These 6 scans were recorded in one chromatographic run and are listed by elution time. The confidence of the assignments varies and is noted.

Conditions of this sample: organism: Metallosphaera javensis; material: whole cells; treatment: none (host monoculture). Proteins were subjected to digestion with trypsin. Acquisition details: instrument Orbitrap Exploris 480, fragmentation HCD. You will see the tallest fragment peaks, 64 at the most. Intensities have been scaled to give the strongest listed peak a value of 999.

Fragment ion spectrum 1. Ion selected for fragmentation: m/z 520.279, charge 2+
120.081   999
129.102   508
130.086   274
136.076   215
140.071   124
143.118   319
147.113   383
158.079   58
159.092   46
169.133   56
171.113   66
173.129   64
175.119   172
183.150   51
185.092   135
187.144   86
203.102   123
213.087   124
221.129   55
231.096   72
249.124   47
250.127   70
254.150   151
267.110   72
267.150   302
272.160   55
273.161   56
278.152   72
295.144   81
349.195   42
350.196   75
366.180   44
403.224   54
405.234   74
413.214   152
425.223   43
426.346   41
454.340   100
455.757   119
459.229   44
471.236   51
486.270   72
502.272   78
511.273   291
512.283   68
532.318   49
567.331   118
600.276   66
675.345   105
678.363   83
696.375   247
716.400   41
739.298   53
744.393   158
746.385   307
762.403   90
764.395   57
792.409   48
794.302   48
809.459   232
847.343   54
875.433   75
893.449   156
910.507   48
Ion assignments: 120.081 [Imm-F]; 129.102 [y1-H2O]; 130.086 [y1-NH3]; 147.113 [y1]; 203.102 [a2]; 213.087 [b2-H2O]; 231.096 [b2]; 254.150 [internal EK(me)-H2O]; 272.160 [internal EK(me)]; 278.152 [y2]; 405.234 [y6²⁺]; 425.223 [y3]; 455.757 [y7²⁺]; 511.273 [prec-H2O²⁺]; 567.331 [y4]; 678.363 [y5-H2O]; 696.375 [y5]; 744.393 [b6-H2O]; 762.403 [b6]; 809.459 [y6]; 875.433 [b7-H2O]; 893.449 [b7]; 910.507 [y7]
Sequences that fit:
1) ETIEK(me)FMK 90%
Elemental formula: C47H78N10O14S | Calculated mass: 1038.5420 Da

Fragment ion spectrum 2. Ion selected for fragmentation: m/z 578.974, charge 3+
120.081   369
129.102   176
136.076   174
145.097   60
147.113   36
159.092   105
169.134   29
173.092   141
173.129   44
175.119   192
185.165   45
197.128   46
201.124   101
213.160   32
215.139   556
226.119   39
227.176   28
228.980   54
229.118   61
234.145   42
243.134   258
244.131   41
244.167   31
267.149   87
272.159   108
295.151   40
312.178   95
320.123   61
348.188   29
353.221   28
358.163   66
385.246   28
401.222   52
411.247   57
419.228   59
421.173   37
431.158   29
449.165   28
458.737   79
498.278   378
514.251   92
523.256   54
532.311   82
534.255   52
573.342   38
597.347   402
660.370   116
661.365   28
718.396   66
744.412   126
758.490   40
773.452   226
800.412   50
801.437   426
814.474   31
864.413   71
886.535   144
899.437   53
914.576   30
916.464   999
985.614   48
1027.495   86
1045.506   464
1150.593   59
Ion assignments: no assignments
Sequences that fit: not identified

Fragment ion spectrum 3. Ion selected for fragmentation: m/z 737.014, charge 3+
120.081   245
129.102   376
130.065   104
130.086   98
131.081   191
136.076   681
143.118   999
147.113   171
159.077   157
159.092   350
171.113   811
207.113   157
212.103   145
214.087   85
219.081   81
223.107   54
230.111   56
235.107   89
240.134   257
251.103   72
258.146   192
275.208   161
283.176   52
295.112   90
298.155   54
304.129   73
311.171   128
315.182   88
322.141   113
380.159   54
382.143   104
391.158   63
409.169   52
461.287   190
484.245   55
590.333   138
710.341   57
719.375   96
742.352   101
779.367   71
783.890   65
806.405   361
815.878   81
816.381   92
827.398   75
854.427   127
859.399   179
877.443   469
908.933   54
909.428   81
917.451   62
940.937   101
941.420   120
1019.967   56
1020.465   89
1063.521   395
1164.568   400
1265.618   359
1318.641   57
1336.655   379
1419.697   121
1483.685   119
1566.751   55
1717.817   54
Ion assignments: no assignments
Sequences that fit: unidentified

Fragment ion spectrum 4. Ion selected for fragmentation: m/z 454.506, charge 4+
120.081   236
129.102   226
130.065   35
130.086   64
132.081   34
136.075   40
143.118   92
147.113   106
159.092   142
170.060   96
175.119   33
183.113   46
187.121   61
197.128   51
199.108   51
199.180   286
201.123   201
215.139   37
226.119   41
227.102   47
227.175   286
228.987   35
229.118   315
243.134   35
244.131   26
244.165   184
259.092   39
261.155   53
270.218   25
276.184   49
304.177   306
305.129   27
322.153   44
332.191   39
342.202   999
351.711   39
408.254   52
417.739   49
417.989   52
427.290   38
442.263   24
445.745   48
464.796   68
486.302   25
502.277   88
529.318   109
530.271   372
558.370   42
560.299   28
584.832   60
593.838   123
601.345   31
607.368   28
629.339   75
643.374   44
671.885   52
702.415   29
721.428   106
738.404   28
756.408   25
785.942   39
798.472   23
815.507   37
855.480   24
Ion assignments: 120.081 [Imm-F]; 129.102 [y1-H2O]; 130.086 [y1-NH3]; 147.113 [y1]; 244.131 [y2-NH3]; 261.155 [y2]; 276.184 [a2]; 304.177 [b2]; 332.191 [y3]; 351.711 [y6²⁺]; 408.254 [y7²⁺]; 442.263 [internal KEIA]; 502.277 [a4]; 529.318 [y9²⁺]; 530.271 [b4]; 584.832 [y10-H2O²⁺]; 593.838 [y10²⁺]; 601.345 [a5]; 629.339 [b5]; 643.374 [y11²⁺]; 702.415 [y6]; 798.472 [y7-NH3]; 815.507 [y7]
Sequences that fit:
1) RFPEVEE(me)VLKEIANK 70%
2) RFPEVE(me)EVLKEIANK 5%

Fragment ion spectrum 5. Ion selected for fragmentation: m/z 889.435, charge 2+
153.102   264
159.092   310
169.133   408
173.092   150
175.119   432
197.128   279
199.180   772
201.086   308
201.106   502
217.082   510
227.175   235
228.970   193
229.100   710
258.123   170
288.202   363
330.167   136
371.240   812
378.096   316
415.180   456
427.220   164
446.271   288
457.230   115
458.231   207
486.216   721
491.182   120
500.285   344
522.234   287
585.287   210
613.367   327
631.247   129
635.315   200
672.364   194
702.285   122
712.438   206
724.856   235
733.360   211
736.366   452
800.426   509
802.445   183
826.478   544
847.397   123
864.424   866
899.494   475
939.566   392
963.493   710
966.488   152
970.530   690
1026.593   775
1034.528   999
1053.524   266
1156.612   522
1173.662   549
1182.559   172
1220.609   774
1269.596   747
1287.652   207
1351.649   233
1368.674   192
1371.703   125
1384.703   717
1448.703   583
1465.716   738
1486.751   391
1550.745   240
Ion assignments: 159.092 [Imm-W]; 175.119 [y1]; 217.082 [b2]; 330.167 [b3]; 415.180 [internal PMW]; 427.220 [b4]; 486.216 [internal PMWA]; 585.287 [internal PMWAV]; 635.315 [y5]; 672.364 [y6-CH4SO]; 724.856 [y12²⁺]; 736.366 [y6]; 800.426 [y7-CH4SO]; 847.397 [y7-NH3]; 864.424 [y7]; 899.494 [y8-CH4SO]; 963.493 [y8]; 970.530 [y9-CH4SO]; 1034.528 [y9]; 1156.612 [y10-CH4SO]; 1220.609 [y10]; 1287.652 [y11-CH4SO]; 1351.649 [y11]; 1384.703 [y12-CH4SO]; 1448.703 [y12]
Sequences that fit:
1) TDIPMWAVQTVAM(ox)E(me)R 55%

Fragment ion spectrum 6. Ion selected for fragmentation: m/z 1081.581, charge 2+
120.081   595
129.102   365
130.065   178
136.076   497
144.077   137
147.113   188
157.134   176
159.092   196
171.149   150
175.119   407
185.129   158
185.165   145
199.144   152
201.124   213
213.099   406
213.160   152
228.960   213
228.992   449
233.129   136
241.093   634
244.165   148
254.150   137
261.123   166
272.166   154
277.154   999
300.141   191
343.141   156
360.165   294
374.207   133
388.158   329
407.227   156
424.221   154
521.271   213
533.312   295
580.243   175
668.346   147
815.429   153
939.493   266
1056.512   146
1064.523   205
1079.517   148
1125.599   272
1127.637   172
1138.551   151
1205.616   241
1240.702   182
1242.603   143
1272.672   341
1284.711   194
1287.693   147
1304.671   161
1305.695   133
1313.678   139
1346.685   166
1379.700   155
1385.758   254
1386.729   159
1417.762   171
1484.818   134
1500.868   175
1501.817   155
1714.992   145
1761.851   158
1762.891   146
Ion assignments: 120.081 [Imm-F]; 129.102 [y1-H2O]; 136.076 [Imm-Y]; 147.113 [y1]; 171.149 [a2]; 199.144 [b2]; 407.227 [y3]; 521.271 [y4]; 668.346 [y5]; 815.429 [y14²⁺]; 939.493 [y8]; 1125.599 [y10]; 1205.616 [b11-H2O]; 1272.672 [y11]; 1385.758 [y12]
Sequences that fit:
1) VVNGYMLLFSVGTLFNPYK 90%
Elemental formula: C104H156N22O26S | Calculated mass: 2161.1282 Da